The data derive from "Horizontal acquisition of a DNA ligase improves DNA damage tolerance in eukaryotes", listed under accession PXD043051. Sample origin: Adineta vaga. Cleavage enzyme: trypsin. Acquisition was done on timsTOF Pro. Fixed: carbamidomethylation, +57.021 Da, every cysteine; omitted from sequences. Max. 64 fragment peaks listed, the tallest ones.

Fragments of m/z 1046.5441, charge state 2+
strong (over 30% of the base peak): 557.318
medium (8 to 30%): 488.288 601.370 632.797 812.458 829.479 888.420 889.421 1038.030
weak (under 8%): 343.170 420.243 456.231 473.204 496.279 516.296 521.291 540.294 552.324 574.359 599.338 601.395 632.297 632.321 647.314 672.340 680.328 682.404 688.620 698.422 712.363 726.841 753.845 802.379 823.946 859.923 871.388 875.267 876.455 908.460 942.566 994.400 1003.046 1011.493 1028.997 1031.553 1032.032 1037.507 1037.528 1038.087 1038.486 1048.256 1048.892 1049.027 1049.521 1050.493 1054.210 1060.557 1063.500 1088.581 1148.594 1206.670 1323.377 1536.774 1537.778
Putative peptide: FILNLLDLFDSEDPRER
Confidence: 99%
PTMs: none
Monoisotopic mass: 2091.0637 Da
Mass error: +4.8 ppm
Share of listed intensity explained: 52%
Bond coverage: 8 of 16
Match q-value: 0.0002
Residues the ladder does not order: F1-L3, L6-D7, F9-D10, S11-E12, P14-R17
Peak labels:
y4	557.318
b7	829.479
b7-NH3	812.458
y7 M+1	889.421
y7	888.420
b4	488.288
b5	601.370
prec-NH3²⁺	1038.030
b8	942.566
y14²⁺	859.923
prec-H2O²⁺	1037.528
y10²⁺	632.297
y7-NH3	871.388
y5	672.340
y4-NH3	540.294